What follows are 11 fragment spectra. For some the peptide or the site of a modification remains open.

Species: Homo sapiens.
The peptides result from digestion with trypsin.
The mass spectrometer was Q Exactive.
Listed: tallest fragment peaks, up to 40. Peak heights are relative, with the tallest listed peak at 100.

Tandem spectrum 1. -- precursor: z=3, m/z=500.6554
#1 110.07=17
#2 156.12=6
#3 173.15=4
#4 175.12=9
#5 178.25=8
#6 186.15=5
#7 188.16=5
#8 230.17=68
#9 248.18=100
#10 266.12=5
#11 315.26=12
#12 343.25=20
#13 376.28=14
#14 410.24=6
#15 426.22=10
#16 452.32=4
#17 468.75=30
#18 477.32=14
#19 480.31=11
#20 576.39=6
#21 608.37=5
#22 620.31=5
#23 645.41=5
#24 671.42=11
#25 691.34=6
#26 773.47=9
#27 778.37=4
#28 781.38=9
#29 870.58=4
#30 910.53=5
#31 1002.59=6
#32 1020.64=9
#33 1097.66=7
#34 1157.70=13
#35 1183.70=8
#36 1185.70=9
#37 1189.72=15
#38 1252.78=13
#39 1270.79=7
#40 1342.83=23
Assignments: 110.07 -> immonium H, 230.17 -> tag ion, 315.26 -> a(1), 343.25 -> b(1), 376.28 -> y(1), 452.32 -> a(2), 477.32 -> y(2), 480.31 -> b(2), 1020.64 -> y(5), 1157.70 -> y(6)
Possible sequences:
  (tmt)-IHGEK(tmt)TK(tmt): 0.60

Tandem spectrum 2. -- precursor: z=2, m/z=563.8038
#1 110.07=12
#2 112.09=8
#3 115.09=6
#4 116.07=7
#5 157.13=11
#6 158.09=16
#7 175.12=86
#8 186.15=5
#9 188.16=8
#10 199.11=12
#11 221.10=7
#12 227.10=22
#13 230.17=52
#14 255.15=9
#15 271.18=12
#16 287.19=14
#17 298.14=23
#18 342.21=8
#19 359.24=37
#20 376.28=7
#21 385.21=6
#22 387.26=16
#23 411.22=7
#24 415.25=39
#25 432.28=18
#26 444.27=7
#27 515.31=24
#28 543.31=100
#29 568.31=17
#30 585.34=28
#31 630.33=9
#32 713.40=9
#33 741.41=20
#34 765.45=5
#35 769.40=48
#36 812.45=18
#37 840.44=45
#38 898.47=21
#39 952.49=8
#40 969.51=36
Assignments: none
Possible sequences: no reliable match

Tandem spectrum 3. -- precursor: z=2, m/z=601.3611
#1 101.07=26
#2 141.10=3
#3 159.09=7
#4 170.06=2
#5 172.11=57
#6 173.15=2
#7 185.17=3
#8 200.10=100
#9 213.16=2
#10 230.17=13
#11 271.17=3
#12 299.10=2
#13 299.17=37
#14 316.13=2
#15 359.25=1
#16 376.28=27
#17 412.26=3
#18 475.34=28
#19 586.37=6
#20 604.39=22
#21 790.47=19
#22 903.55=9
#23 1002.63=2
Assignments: none
Possible sequences: no peptide assigned

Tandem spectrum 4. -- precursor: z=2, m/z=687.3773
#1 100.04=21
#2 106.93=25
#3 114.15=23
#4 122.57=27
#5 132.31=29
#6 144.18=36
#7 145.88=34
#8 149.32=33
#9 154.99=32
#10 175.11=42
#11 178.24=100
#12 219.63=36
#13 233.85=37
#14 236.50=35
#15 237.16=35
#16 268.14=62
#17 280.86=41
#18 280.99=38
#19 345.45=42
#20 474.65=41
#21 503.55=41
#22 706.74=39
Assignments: none
Possible sequences: no peptide assigned

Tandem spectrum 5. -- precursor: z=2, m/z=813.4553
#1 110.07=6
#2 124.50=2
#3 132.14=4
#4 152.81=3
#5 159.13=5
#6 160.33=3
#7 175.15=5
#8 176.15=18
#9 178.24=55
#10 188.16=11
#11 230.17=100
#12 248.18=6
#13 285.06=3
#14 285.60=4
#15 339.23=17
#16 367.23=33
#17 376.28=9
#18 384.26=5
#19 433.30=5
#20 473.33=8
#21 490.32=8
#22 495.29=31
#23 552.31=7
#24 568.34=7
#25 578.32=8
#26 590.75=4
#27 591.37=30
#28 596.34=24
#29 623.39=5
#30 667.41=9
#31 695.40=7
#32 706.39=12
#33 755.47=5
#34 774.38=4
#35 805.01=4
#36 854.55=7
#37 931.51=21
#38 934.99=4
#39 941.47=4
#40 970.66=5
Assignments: none
Possible sequences: no confident match

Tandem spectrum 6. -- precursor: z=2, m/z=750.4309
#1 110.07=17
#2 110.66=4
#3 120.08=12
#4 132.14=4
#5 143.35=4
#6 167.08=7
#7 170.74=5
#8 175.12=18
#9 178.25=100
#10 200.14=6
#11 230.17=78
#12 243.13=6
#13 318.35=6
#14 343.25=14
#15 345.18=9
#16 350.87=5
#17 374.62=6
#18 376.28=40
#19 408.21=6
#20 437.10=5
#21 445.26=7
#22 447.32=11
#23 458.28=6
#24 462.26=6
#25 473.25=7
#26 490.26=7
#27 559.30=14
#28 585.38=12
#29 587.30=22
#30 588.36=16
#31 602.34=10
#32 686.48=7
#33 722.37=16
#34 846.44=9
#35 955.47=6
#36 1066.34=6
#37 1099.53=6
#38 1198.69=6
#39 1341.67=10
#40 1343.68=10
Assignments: none
Possible sequences: not identified

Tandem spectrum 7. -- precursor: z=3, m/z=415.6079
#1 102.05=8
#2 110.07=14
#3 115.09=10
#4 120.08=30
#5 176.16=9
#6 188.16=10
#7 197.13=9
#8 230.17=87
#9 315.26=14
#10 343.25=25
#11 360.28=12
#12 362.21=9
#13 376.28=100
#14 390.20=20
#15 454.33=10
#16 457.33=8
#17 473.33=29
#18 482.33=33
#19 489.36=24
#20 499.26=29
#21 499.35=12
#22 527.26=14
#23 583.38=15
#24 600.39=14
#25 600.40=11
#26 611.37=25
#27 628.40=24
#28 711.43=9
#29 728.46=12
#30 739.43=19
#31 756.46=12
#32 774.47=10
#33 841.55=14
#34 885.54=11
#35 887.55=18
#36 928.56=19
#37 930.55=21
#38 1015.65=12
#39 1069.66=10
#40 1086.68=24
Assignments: 102.05 -> immonium E, 230.17 -> tag ion, 315.26 -> a(1), 343.25 -> b(1), 376.28 -> y(1), 482.33 -> b(2)-NH3, 499.35 -> b(2), 600.39 -> y(4)-NH3, 600.40 -> a(3), 611.37 -> b(3)-NH3, 628.40 -> b(3), 728.46 -> y(5)-H2O, 885.54 -> y(6)-NH3
Possible sequences:
  (tmt)-LREIAGK(tmt): 0.25

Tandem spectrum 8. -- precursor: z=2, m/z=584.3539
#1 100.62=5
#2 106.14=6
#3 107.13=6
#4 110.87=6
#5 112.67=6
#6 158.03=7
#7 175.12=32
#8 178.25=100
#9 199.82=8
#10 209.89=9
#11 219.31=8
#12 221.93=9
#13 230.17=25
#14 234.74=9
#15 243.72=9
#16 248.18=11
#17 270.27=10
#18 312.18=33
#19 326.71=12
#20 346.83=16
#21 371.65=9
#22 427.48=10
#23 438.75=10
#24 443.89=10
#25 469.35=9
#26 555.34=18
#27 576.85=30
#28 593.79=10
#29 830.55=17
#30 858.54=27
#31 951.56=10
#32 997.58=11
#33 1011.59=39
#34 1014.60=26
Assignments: none
Possible sequences: unknown

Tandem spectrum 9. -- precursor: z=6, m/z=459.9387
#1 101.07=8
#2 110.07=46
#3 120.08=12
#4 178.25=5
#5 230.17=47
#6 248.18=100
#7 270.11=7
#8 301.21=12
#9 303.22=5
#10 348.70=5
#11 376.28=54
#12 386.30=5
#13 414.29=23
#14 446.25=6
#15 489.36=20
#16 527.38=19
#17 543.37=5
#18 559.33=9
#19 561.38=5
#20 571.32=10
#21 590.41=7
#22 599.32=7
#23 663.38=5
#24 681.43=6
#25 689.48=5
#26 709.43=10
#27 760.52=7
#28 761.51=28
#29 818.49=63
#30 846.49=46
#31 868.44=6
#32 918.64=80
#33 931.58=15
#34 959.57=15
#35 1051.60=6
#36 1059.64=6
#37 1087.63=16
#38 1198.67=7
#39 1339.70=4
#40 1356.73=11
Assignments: none
Possible sequences: no confident match

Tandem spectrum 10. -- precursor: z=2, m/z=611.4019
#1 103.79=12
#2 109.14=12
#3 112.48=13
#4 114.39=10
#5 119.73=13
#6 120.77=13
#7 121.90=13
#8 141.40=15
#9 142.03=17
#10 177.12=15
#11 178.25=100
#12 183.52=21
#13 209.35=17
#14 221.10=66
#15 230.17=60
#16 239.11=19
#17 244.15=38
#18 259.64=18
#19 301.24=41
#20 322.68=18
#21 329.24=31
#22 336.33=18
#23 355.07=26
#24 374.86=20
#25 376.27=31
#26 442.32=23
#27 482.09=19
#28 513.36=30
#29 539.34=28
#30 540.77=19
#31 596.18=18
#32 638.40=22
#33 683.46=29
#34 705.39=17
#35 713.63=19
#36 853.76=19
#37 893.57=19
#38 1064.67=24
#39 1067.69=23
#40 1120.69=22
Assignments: 230.17 -> tag ion, 301.24 -> a(1), 329.24 -> b(1), 376.27 -> y(1), 442.32 -> b(2), 513.36 -> b(3), 539.34 -> y(2), 638.40 -> y(3), 683.46 -> b(5), 893.57 -> y(6)
Possible sequences:
  (tmt)-VLAAVYK(tmt): 0.75

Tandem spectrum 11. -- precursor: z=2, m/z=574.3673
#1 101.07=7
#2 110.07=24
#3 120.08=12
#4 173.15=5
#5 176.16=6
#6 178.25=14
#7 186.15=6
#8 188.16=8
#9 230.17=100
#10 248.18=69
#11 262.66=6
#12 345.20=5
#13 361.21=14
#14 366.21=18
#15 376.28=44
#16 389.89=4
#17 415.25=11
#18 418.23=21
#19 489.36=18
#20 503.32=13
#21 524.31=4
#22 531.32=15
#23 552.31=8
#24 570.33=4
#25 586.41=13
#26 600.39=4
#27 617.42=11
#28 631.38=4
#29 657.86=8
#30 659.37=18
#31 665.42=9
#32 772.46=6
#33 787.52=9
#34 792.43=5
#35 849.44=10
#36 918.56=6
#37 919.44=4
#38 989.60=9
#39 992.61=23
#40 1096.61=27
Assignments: none
Possible sequences: none found